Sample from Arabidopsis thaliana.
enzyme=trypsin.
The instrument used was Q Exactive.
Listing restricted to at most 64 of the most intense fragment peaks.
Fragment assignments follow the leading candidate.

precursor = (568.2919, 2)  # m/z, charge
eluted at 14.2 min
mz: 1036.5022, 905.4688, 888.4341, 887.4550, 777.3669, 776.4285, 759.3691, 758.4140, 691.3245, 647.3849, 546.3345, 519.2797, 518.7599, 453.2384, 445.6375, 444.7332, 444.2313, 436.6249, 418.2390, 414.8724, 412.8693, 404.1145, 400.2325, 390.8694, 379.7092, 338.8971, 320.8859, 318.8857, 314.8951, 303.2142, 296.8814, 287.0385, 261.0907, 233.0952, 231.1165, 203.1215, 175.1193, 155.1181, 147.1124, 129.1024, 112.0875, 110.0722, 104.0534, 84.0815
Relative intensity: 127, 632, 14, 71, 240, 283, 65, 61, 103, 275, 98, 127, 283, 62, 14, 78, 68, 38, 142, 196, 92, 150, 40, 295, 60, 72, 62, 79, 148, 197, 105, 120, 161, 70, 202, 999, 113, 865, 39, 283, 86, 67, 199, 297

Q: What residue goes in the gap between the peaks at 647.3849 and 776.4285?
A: Measured gap 129.0436 versus residue mass 129.0426: a match to glutamate (E).

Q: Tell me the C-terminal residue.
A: Lysine, symbol K.

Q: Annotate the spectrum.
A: y1 = 147.1124, y2 = 303.2142, y3 = 418.2390, y4 = 546.3345, y5 = 647.3849, y6 = 776.4285, y7 = 905.4688, y7^2+ = 453.2384, y8 = 1036.5022, y8^2+ = 518.7599, b2 = 231.1165, y1-18 = 129.1024, y3-18 = 400.2325, y6-18 = 758.4140, y6-18^2+ = 379.7092, y7-18 = 887.4550, y7-17 = 888.4341, y7-18^2+ = 444.2313, a2 = 203.1215, internal ME-28 = 233.0952, internal ME = 261.0907, Imm-K-17 = 84.0815, Imm-M = 104.0534, Imm-R-17 = 112.0875

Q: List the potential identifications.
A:
* VMEETKDRK (confidence 0.99)